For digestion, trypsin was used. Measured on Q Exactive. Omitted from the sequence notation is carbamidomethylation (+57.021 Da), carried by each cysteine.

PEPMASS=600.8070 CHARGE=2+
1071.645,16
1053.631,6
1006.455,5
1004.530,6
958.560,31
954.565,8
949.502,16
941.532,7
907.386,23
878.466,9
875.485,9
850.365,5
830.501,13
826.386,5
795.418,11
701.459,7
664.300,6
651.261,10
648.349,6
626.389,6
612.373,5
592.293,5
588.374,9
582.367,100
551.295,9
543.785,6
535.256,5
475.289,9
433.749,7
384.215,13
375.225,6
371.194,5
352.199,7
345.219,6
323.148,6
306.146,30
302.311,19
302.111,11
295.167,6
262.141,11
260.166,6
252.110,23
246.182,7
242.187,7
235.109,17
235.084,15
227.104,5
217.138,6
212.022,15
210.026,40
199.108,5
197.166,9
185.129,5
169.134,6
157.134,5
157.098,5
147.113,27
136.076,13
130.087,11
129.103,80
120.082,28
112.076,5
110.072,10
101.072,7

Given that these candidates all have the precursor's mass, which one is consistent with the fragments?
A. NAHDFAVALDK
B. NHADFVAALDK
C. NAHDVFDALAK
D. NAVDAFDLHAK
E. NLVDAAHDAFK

Choose B, NHADFVAALDK.

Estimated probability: 99%
Peak identities:
y1 147.11
y2 262.14
y3 375.23
y8 878.47
y9 949.50
y10 2+ 543.79
b2 252.11
b3 323.15
b8 826.39
y1-H2O 129.10
y1-NH3 130.09
b2-NH3 235.08
prec-NH3 2+ 592.29
internal-AALD 371.19
immonium H 110.07
immonium F 120.08